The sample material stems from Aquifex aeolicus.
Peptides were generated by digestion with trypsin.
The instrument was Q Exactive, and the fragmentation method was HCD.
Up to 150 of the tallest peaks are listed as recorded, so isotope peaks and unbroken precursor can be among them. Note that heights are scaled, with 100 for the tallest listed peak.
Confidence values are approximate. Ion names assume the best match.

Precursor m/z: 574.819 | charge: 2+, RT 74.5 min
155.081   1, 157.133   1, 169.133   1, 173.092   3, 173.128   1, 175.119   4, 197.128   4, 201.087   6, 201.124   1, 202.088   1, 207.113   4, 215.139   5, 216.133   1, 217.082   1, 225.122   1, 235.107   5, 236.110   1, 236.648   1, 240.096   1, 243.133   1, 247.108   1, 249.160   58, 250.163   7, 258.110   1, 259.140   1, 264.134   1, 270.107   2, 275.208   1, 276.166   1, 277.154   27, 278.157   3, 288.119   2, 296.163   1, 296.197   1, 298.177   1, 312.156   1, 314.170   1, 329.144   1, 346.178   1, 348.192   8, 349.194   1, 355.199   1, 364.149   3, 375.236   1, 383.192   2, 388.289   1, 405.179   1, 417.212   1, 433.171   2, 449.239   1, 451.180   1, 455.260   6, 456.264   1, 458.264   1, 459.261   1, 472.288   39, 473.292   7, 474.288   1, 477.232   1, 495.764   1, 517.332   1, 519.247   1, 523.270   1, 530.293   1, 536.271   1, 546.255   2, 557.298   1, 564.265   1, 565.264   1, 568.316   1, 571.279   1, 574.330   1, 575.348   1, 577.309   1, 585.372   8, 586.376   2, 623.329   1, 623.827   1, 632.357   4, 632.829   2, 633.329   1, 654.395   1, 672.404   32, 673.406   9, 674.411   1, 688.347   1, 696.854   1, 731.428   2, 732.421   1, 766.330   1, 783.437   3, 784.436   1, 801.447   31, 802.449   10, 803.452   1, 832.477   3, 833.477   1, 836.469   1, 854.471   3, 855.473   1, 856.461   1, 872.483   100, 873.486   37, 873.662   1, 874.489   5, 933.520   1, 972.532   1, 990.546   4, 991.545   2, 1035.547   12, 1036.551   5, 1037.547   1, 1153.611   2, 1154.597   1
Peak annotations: y1 +R (175.119), y2 +T (276.166), y3 +V (375.236), y4 +P (472.288), y5 +I (585.372), y6 +S (672.404), y7 +E (801.447), y8 +A (872.483), y9 +Y (1035.547), b2 +LY (277.154), b3 +A (348.192), b4 +E (477.232), b5 +S (564.265), y4-17 (455.260), y6-18 (654.395), y7-18 (783.437), y8-18 (854.471), b5-18 (546.255), a2 (249.160), a4 (449.239), a5 (536.271), int. PV-28 (169.133), int. AE-28 (173.092), int. SI-28 (173.128), int. PV (197.128), int. AE (201.087), int. SI (201.124), int. YA-28 (207.113), int. ES (217.082), int. YA (235.107), int. AES-18 (270.107), int. AES (288.119), int. SIP (298.177), int. YAE (364.149), int. YAES (451.180), int. AE 13C (202.088), int. YA 13C (236.110), a2 13C (250.163), b2 13C (278.157), b3 13C (349.194), y4-17 13C (456.264), y4 13C (473.292), b5 13C (565.264), y5 13C (586.376), y6 13C (673.406), y6 13C2 (674.411), y7-18 13C (784.436), y7 13C (802.449), y7 13C2 (803.452), y8-18 13C (855.473), y8 13C (873.486), y8 13C2 (874.489), y9 13C (1036.551), y9 13C2 (1037.547)
Assignment: LYAESIPVTR
Conf.: 99%
Alternative assignments: n/a
Modifications: none | Monoisotopic mass: 1147.6237 Da | Explained intensity: 88% | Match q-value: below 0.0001 | Taxon: Aquifex aeolicus | Precursor neutral mass: 1147.623 Da | Order taken from the database: none